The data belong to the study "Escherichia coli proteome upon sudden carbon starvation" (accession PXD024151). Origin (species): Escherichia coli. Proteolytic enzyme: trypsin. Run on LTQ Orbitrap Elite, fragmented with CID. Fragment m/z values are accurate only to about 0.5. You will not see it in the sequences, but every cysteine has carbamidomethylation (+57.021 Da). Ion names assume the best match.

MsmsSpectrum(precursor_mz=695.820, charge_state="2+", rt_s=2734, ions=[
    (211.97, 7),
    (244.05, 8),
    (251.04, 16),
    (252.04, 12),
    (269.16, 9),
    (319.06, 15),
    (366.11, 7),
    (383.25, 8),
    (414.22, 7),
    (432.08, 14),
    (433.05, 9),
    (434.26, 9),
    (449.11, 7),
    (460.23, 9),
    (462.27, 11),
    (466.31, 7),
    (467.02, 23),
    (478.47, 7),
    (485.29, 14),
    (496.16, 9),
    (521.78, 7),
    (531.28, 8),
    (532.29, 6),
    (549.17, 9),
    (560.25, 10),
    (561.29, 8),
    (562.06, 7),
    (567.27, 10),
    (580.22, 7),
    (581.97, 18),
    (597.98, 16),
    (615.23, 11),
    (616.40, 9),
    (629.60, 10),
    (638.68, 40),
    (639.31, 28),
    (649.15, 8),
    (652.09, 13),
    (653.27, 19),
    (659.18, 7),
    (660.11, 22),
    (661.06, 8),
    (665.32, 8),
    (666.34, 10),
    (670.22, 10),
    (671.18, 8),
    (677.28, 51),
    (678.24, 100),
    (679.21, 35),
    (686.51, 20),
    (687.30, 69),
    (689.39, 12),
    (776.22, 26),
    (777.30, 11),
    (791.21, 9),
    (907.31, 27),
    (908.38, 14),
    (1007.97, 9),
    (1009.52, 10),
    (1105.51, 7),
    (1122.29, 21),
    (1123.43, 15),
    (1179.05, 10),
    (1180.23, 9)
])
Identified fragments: y3 +GDK 319.06, y4 +L 432.08, y5 +Q 560.25, y6 +E 689.39, y7 +S 776.22, y8 +M 907.31, y10 +NT 1122.29, y12^2 +PG 638.68, b2 +NP 211.97, b3 +G 269.16, b4 +N 383.25, b6 +TM 615.23, y2-18 244.05, y4-18 414.22, y10-17 1105.51, b3-18 251.04, b4-17 366.11, b5-18 466.31, b5-17 467.02, y7 M+1 777.30, y8 M+1 908.38, y10 M+1 1123.43
Best match: NPGNTMSEQLGDK (confident, 99%)
Calculated mass: 1389.6194 Da
From protein: ATP-dependent zinc metalloprotease FtsH (ftsH, Q8X9L0)
Residues: 632-644
Taxon: Escherichia coli